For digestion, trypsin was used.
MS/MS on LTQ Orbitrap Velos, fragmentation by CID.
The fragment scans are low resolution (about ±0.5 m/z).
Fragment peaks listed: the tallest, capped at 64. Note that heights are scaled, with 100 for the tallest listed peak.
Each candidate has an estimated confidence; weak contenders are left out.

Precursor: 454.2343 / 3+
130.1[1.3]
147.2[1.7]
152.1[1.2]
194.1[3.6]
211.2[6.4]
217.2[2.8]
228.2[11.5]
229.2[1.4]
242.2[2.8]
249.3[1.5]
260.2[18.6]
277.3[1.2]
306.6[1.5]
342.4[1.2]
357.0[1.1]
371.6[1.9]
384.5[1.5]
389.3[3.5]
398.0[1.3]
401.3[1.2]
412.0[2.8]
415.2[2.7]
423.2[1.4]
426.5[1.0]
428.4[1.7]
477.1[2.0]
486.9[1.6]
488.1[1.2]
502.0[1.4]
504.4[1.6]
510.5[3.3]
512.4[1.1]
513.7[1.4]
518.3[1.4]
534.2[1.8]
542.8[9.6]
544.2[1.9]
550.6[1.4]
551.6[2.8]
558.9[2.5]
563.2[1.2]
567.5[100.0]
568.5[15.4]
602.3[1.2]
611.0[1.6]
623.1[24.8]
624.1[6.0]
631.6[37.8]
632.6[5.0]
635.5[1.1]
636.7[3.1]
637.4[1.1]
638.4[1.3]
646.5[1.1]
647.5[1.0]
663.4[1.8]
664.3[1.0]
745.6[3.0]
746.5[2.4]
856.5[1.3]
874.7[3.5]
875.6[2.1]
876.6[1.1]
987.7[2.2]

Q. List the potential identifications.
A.
1) VQNIRDMDELK, probability 99%

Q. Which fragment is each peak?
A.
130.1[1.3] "?"
147.2[1.7] "?"
152.1[1.2] "?"
194.1[3.6] "?"
211.2[6.4] "b2-NH3"
217.2[2.8] "?"
228.2[11.5] "b2"
229.2[1.4] "?"
242.2[2.8] "y2-H2O"
249.3[1.5] "?"
260.2[18.6] "y2"
277.3[1.2] "?"
306.6[1.5] "?"
342.4[1.2] "?"
357.0[1.1] "?"
371.6[1.9] "?"
384.5[1.5] "?"
389.3[3.5] "y3"
398.0[1.3] "?"
401.3[1.2] "?"
412.0[2.8] "?"
415.2[2.7] "?"
423.2[1.4] "?"
426.5[1.0] "?"
428.4[1.7] "?"
477.1[2.0] "?"
486.9[1.6] "?"
488.1[1.2] "?"
502.0[1.4] "?"
504.4[1.6] "?"
510.5[3.3] "y8++"
512.4[1.1] "?"
513.7[1.4] "?"
518.3[1.4] "?"
534.2[1.8] "?"
542.8[9.6] "?"
544.2[1.9] "?"
550.6[1.4] "?"
551.6[2.8] "b9++"
558.9[2.5] "?"
563.2[1.2] "?"
567.5[100.0] "y9++"
568.5[15.4] "?"
602.3[1.2] "?"
611.0[1.6] "?"
623.1[24.8] "?"
624.1[6.0] "?"
631.6[37.8] "y10++"
632.6[5.0] "?"
635.5[1.1] "?"
636.7[3.1] "?"
637.4[1.1] "?"
638.4[1.3] "?"
646.5[1.1] "?"
647.5[1.0] "?"
663.4[1.8] "?"
664.3[1.0] "?"
745.6[3.0] "?"
746.5[2.4] "?"
856.5[1.3] "?"
874.7[3.5] "?"
875.6[2.1] "?"
876.6[1.1] "?"
987.7[2.2] "?"

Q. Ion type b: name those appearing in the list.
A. b2 and b9.

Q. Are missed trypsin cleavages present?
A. Missed cleavage count: 1; located after R5.